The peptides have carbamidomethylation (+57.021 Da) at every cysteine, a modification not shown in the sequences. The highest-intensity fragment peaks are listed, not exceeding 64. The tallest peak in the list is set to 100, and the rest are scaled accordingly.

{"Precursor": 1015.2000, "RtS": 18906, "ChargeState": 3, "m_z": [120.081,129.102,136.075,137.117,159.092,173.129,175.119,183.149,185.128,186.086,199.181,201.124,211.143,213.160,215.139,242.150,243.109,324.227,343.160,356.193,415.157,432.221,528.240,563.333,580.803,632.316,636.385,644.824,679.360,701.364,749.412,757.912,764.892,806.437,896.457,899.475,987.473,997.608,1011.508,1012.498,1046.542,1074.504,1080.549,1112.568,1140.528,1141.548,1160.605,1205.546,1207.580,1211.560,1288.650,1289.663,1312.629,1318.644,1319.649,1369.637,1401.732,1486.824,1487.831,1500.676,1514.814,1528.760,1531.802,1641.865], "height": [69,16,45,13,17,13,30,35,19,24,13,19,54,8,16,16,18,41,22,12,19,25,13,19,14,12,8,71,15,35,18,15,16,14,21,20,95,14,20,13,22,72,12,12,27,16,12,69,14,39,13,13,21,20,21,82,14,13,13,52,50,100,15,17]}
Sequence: AREFGAGPLFNQILPLLMSPTLEDQER with an M+1 precursor (90%)
Modified residues: none; Molecular formula: C136H216N36O41S; Share of listed intensity explained: 63%; Cleavages seen: 14 of 26; Protein match: Splicing factor 3B subunit 1 (SF3B1, O75533); Neutral mass: 3042.578 Da (M+1 peak)
Identified fragments: 1528.760 = y13 | 987.473 = y8 | 1074.504 = y9 | 644.824 = b12++ | 120.081 = imm F | 1205.546 = y10 | 211.143 = int PL | 1514.814 = b14 | 324.227 = int ILP | 701.364 = b13++ | 183.149 = int PL-CO | 175.119 = y1 | 432.221 = y3 | 186.086 = int GAG | 1046.542 = b10 | 1319.649 = y11 M+1 | 899.475 = b9 | 1318.644 = y11 | 243.109 = int NQ | 1641.865 = y14 | 215.139 = int TL | 764.892 = y13++ | 242.150 = int QI | 757.912 = b14++ | 1401.732 = b13 | 580.803 = b11++ | 806.437 = b15++ | 1289.663 = b12 M+1 | 1487.831 = a14 M+1 | 1486.824 = a14 | 1288.650 = b12 | 1160.605 = b11 | 356.193 = int NQI | 632.316 = b6

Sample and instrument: Organism: Homo sapiens. Conditions of this sample: material: cells. The digesting enzyme was trypsin. The data were collected using HCD fragmentation.